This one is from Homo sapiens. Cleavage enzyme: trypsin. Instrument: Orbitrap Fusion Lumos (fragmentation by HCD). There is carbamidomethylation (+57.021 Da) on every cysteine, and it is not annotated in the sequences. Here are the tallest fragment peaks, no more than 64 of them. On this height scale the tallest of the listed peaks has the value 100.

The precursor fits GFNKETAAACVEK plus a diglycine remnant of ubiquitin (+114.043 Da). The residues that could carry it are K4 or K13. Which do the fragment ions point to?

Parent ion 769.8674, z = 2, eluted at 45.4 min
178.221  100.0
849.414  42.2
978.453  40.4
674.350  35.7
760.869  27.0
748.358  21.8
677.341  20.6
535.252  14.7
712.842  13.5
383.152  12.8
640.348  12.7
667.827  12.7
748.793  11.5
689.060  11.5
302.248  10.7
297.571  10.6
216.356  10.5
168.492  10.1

The site turns out to be K4: GFNK[+114.0429]ETAAACVEK. y6 at 677.341, y8 at 849.414 and y9 at 978.453: consistent with K4, not with K13.

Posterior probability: 99%
Identified fragments: y4 535.252 | y6 677.341 | y7 748.358 | y8 849.414 | y9 978.453 | y11++ 667.827 | precursor-H2O++ 760.869